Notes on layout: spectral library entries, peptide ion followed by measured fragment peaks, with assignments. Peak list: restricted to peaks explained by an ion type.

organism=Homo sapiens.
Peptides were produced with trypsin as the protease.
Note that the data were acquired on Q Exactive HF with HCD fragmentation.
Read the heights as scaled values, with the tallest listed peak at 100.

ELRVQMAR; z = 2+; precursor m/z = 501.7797
- 72.0817[9] [immonium V]
- 84.0451[5] [immonium E-H2O]
- 86.0973[24] [immonium L/I]
- 102.0557[4] [a1]
- 104.0538[6] [immonium M]
- 112.0877[14] [immonium R-NH3]
- 157.1088[3] [y1-H2O]
- 158.0929[12] [y1-NH3]
- 175.1196[52] [y1]
- 215.1398[12] [a2]
- 225.1241[7] [b2-H2O]
- 229.1295[7] [y2-NH3]
- 243.1348[3] [b2]
- 246.1564[5] [y2]
- 372.2035[8] [y6-NH3 2+]
- 377.1974[9] [y3]
- 380.7153[5] [y6 2+]
- 399.2373[7] [b3]
- 437.2595[100] [y7 2+]
- 488.2317[4] [y4-NH3]
- 492.7751[55] [prec-H2O 2+]
- 505.2538[19] [y4]
- 604.3226[26] [y5]
- 626.3668[9] [b5]
- 729.4090[4] [a6]
- 743.4006[16] [y6-NH3]
- 757.4047[6] [b6]
- 800.4506[12] [a7]
- 810.4213[4] [b7-H2O]
- 828.4390[14] [b7]
Confidence: almost certain, 99%

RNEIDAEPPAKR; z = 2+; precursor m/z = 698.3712
- 112.0880[3] [immonium R-NH3]
- 157.1090[13] [y1-H2O]
- 158.0927[3] [y1-NH3]
- 175.1193[74] [y1]
- 271.1523[3] [b2]
- 303.2135[2] [y2]
- 372.1996[3] [a3]
- 394.2446[8] [int. PPAK]
- 400.1943[11] [b3]
- 454.2241[2] [b8-H2O 2+]
- 513.2798[4] [b4]
- 551.3331[9] [y5-NH3]
- 568.3574[100] [y5]
- 611.2744[6] [b5-NH3]
- 620.3259[3] [y11 2+]
- 628.3054[71] [b5]
- 689.3658[12] [prec-H2O 2+]
- 689.8595[95] [prec-NH3 2+]
- 768.4368[53] [y7]
- 800.3892[11] [a7]
- 811.3566[6] [b7-NH3]
- 828.3861[85] [b7]
- 883.4670[5] [y8]
- 996.5521[8] [y9]
- 1093.5183[3] [b10]
- 1125.5856[3] [y10]
- 1204.5933[3] [b11-NH3]
- 1221.6272[36] [b11]
- 1239.6313[10] [y11]
Confidence: almost certain, 99%

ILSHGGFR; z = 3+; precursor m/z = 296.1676
- 86.0972[100] [immonium L/I]
- 110.0719[17] [immonium H]
- 112.0876[1] [immonium R-NH3]
- 120.0812[5] [immonium F]
- 167.0933[1] [int. HG-CO]
- 173.1289[4] [int. LS-CO]
- 175.1193[5] [y1]
- 195.0878[3] [int. HG]
- 197.1036[3] [int. SH-CO]
- 199.1809[4] [a2]
- 201.1236[2] [int. LS]
- 207.0875[1] [int. SH-H2O]
- 225.0987[11] [int. SH]
- 287.1486[47] [y5 2+]
- 320.1714[2] [int. LSH-H2O]
- 321.6600[3] [y6-H2O 2+]
- 330.6646[25] [y6 2+]
- 338.1823[2] [int. LSH]
- 378.2012[2] [y7-H2O 2+]
- 379.2089[4] [y3]
- 387.2063[8] [y7 2+]
- 419.2084[2] [y4-NH3]
- 436.2310[36] [y4]
- 573.2885[7] [y5]
- 660.3217[4] [y6]
Confidence: almost certain, 99%

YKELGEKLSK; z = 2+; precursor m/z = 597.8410
- 84.0817[17] [immonium K-NH3]
- 86.0974[6] [immonium L/I]
- 102.0551[2] [immonium E]
- 129.1028[100] [y1-H2O]
- 130.0866[3] [y1-NH3]
- 136.0763[16] [immonium Y]
- 147.1133[9] [y1]
- 216.1346[2] [y2-H2O]
- 234.1454[9] [y2]
- 240.1351[3] [int. KE-H2O]
- 258.1452[2] [int. KE]
- 275.1393[6] [b2-NH3]
- 292.1664[21] [b2]
- 347.2303[4] [y3]
- 403.1987[3] [b3-H2O]
- 421.2085[16] [b3]
- 428.2545[3] [int. KELG]
- 429.1978[2] [int. ELGE]
- 475.3254[5] [y4]
- 507.3063[3] [y9-H2O 2+]
- 507.8004[3] [y9-NH3 2+]
- 516.3097[21] [y9 2+]
- 534.2983[4] [b4]
- 588.8400[8] [prec-H2O 2+]
- 589.3323[7] [prec-NH3 2+]
- 661.3896[19] [y6]
- 720.3613[2] [b6]
- 774.4740[22] [y7]
- 848.4528[3] [b7]
- 885.5078[13] [y8-H2O]
- 903.5169[52] [y8]
- 943.5300[2] [b8-H2O]
- 961.5378[4] [b8]
- 1031.6130[3] [y9]
- 1048.5684[4] [b9]
Confidence: almost certain, 99%